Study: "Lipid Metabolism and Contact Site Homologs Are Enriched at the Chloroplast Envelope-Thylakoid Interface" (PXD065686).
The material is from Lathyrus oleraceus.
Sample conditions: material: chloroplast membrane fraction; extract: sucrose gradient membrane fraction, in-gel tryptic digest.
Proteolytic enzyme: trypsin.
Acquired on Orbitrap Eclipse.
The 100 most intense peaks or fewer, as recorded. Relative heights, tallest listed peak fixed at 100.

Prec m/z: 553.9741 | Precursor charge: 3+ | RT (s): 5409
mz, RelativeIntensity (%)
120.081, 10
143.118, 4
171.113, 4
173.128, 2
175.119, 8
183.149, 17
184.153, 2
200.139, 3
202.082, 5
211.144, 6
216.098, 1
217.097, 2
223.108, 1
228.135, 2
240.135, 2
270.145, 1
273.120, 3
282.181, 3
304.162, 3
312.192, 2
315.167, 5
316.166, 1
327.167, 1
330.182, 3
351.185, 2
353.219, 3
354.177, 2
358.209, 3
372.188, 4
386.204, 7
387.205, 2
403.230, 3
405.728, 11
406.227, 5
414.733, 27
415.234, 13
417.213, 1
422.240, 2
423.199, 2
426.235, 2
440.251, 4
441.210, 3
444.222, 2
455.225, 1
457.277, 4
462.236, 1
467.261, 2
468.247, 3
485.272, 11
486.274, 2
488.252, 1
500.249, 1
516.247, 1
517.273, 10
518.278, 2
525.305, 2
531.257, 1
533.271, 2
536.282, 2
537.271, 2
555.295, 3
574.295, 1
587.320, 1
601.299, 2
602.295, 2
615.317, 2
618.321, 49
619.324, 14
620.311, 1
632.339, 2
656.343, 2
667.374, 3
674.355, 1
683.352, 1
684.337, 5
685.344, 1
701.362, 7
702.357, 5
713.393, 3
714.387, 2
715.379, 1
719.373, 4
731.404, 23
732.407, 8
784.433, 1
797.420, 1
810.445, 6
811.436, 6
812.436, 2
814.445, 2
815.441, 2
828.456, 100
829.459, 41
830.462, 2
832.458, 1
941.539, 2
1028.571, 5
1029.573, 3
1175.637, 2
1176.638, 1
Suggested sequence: VASNIFSIPLTNVER (confidence 99%)
Modified residues: none; Chemical formula: C74H122N20O23; Calculated monoisotopic mass: 1658.8992 Da; Precursor error: +0.8 ppm; Intensity explained: 86%; Bond coverage: 12 of 14; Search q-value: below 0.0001; Taxon: Pisum sativum; Residues the ladder does not order: V1-A2, S3-N4
Explained peaks:
m/z 120.081: immonium F
m/z 143.118: a2
m/z 171.113: b2
m/z 175.119: y1
m/z 183.149: int. IP-CO
m/z 184.153: int. IP-CO 13C
m/z 200.139: int. NI-CO
m/z 202.082: int. SN
m/z 211.144: int. IP
m/z 216.098: int. TN
m/z 228.135: int. NI
m/z 240.135: b3-H2O
m/z 273.120: int. ASN
m/z 304.162: y2
m/z 312.192: int. PLT
m/z 315.167: int. SNI
m/z 354.177: b4-H2O
m/z 372.188: b4
m/z 386.204: y3-NH3
m/z 387.205: y3-NH3 13C
m/z 403.230: y3
m/z 405.728: y7-H2O^2
m/z 406.227: y7-H2O^2 13C
m/z 414.733: y7^2
m/z 415.234: y7^2 13C
m/z 426.235: int. PLTN
m/z 457.277: a5
m/z 462.236: int. SNIF
m/z 467.261: b5-H2O
m/z 468.247: b5-NH3
m/z 485.272: b5
m/z 486.274: b5 13C
m/z 500.249: y4-NH3
m/z 517.273: y4
m/z 518.278: y4 13C
m/z 525.305: int. PLTNV
m/z 601.299: y5-NH3
m/z 615.317: b6-NH3
m/z 618.321: y5
m/z 619.324: y5 13C
m/z 632.339: b6
m/z 701.362: b7-H2O
m/z 713.393: y6-H2O
m/z 719.373: b7
m/z 731.404: y6
m/z 732.407: y6 13C
m/z 810.445: y7-H2O
m/z 811.436: y7-NH3
m/z 812.436: y7-NH3 13C
m/z 814.445: b8-H2O
m/z 815.441: b8-H2O 13C
m/z 828.456: y7
m/z 829.459: y7 13C
m/z 830.462: precursor^2
m/z 832.458: b8
m/z 941.539: y8
m/z 1028.571: y9
m/z 1029.573: y9 13C
m/z 1175.637: y10
m/z 1176.638: y10 13C